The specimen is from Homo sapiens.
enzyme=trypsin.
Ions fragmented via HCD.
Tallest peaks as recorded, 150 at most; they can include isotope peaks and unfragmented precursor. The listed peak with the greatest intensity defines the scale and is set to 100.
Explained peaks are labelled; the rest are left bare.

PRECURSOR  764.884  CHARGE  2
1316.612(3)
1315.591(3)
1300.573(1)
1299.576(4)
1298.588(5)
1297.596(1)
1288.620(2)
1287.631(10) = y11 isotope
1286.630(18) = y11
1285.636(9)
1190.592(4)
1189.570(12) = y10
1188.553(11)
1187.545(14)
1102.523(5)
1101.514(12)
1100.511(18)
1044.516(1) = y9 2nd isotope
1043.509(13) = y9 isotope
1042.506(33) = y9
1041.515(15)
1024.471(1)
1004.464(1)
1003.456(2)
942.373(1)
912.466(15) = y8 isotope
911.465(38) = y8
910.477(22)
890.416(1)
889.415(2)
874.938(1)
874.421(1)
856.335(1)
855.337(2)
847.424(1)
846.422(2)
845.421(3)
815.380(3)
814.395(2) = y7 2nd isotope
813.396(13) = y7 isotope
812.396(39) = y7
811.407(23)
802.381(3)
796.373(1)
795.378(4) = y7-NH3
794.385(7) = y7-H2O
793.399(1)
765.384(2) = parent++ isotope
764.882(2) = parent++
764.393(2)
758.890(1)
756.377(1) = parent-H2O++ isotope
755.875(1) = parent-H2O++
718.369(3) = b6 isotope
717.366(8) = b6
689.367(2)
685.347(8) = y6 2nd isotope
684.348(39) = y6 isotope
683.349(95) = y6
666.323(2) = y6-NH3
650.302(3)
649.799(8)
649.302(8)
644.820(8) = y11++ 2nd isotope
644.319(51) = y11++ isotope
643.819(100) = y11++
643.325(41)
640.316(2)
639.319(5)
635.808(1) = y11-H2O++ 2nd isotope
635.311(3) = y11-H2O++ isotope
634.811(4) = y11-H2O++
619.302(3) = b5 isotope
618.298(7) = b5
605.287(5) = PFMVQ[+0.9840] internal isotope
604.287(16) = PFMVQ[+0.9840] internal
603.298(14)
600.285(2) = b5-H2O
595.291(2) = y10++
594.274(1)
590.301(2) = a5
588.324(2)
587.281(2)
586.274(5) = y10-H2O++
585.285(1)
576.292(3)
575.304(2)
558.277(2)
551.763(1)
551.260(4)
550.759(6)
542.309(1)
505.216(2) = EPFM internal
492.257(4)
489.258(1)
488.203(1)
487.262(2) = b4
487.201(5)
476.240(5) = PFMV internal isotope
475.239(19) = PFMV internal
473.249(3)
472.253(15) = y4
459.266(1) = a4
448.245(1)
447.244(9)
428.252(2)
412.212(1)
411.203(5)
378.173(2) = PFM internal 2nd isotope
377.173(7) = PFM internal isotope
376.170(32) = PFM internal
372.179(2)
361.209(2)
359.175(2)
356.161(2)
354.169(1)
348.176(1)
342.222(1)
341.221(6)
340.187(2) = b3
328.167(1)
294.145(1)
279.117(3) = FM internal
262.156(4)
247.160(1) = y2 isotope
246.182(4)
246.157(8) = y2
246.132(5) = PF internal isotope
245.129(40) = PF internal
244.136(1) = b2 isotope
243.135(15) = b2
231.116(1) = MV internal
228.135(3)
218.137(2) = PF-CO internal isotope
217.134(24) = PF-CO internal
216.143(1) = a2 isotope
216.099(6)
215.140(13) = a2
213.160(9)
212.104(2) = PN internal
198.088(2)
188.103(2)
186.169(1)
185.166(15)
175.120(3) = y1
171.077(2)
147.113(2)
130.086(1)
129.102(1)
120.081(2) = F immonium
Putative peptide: LEPFMVQ[+0.9840]PNPEAR 0.90
Modified residues: deamidation on Q7; Elemental formula: C68H105N17O21S; Calculated monoisotopic mass: 1527.7392 Da; Explained intensity: 67%; Backbone bonds with an ion: 9 of 12; Protein match: Tubby-related protein 3 (TULP3, O75386); Protein positions: 44-56; Organism: Homo sapiens